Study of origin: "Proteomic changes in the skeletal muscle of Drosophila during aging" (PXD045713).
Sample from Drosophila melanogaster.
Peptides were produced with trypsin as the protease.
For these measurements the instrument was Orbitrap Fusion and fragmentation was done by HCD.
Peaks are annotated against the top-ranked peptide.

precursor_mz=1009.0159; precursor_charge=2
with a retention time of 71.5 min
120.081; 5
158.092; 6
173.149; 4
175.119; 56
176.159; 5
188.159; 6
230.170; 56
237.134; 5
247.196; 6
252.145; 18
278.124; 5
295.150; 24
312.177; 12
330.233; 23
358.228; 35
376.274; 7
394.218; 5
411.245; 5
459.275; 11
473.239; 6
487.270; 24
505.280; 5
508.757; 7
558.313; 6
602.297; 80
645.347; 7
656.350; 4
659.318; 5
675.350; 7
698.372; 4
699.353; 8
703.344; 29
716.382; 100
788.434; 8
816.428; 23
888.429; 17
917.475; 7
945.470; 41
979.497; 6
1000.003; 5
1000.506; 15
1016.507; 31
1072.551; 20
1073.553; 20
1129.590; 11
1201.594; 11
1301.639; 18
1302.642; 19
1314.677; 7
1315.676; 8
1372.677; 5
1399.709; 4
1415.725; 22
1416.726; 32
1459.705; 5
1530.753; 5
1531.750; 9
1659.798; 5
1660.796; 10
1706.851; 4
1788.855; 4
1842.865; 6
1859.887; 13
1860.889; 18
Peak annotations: 175.119 = y1+ +R, 312.177 = y2+ +H, 411.245 = y3+ +V, 558.313 = y4+ +F, 645.347 = y5+ +S, 716.382 = y6+ +A, 888.429 = y8+ +GD, 1072.551 = y10+ +AL, 1201.594 = y11+ +E, 1314.677 = y12+ +L, 1415.725 = y13+ +T, 1530.753 = y14+ +D, 1659.798 = y15+ +E, 358.228 = b1+ +[TMT6plex]-Q, 487.270 = b2+ +E, 602.297 = b3+ +D, 703.344 = b4+ +T, 816.428 = b5+ +L, 945.470 = b6+ +E, 1016.507 = b7+ +A, 1129.590 = b8+ +L, 1301.639 = b10+ +GD, 1372.677 = b11+ +A, 1459.705 = b12+ +S, 158.092 = y1-NH3+, 295.150 = y2-NH3+, 394.218 = y3-NH3+, 698.372 = y6-H2O+, 699.353 = y6-NH3+, 330.233 = a1+, 459.275 = a2+, 675.350 = a4+, 788.434 = a5+, 917.475 = a6+, 1000.003 = precursor-H2O++, 1000.506 = precursor-NH3++, 237.134 = internal-VH, 120.081 = imm. F, 230.170 = tag ion, 1073.553 = y10+ isotope, 1302.642 = b10+ isotope, 1315.676 = y12+ isotope, 1416.726 = y13+ isotope, 1531.750 = y14+ isotope, 1660.796 = y15+ isotope
Leading candidate: [TMT6plex]-QEDTLEALGDASFVHR, very strong
Mods: a TMT 6/10/11-plex tag on the N-terminus
Chemical formula: C84[13C]4H138N23[15N]O30
Theoretical neutral mass: 2016.0115 Da
Matched intensity: 87%
Bonds covered: 14 of 15
Protein match: Integrin alpha-PS2 (if, P12080)
Location: 977-992
Observed mass: 2016.017 Da
Order not shown by the fragments: G9-D10